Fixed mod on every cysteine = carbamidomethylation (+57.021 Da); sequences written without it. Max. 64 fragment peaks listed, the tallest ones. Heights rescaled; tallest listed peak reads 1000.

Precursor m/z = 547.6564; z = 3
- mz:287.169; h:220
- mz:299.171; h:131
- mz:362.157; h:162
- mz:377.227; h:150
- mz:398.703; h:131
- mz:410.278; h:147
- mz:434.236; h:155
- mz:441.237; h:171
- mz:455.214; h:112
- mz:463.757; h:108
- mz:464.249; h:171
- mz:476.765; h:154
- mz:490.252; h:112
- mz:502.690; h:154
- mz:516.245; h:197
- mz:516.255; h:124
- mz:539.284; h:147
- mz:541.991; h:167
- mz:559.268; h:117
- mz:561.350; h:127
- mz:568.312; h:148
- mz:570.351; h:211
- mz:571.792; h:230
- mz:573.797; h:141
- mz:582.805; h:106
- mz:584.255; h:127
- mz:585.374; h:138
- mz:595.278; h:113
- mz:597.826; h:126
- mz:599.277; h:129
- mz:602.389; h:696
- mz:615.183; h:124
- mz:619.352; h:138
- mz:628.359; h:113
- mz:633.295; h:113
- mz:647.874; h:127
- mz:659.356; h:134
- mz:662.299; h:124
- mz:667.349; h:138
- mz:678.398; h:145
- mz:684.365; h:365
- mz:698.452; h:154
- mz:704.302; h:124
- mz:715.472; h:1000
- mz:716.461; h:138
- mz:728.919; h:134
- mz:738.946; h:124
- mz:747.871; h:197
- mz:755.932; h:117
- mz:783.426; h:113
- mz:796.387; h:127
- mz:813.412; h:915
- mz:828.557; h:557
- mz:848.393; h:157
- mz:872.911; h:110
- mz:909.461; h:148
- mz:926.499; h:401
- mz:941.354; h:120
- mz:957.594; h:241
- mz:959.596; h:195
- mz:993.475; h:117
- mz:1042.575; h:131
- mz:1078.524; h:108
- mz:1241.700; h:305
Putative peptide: IKENAQELIQTLIK (90%)
Chemical formula: C73H129N19O23
Mass error: -2.1 ppm
Backbone bonds with an ion: 4 of 13
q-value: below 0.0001
Protein: Large ribosomal subunit protein uL1 (rplA, A0A3M7L7P5)
Position in protein: 185-198
Neutral mass: 1639.947 Da
Fragment ions: 602.39 is y5, 715.47 is y6, 828.56 is y7, 957.59 is y8, 684.37 is b6, 813.41 is b7, 926.50 is b8, 463.76 is b8²⁺, 698.45 is y6-NH3, 755.93 is y13-NH3²⁺, 539.28 is b5-NH3, 667.35 is b6-NH3, 796.39 is b7-NH3, 909.46 is b8-NH3

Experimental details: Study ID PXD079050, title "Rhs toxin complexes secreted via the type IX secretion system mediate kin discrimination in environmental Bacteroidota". In terms of species, the sample is from Chryseobacterium nematophagum. Sample details: material: culture supernatant (secreted proteins); time: overnight culture; extract: TCA precipitation. Enzymatic digestion was performed using trypsin. Instrument: timsTOF HT.